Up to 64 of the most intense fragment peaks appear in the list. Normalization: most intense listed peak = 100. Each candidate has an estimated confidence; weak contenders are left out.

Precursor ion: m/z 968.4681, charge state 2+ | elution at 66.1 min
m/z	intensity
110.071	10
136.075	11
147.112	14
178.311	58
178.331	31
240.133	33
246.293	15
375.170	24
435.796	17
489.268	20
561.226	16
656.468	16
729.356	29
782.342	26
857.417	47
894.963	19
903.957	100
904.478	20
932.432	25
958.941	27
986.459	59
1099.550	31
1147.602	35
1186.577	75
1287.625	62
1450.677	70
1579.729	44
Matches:
1. ASVVEYTSLEGAGFGSAYK - 0.99
Modified residues: none | Molecular formula: C87H130N20O30 | Error: -2.3 ppm | Precursor neutral mass: 1934.922 Da
Ions assigned:
136.075	Imm-Y
147.112	y1
240.133	b3-H2O
729.356	y7
857.417	y9
986.459	y10
1099.550	y11
1186.577	y12
1287.625	y13
1450.677	y14
1579.729	y15

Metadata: Organisms in this study: Yarrowia lipolytica and Rhodotorula toruloides. For digestion, trypsin was used. Fragmented by HCD.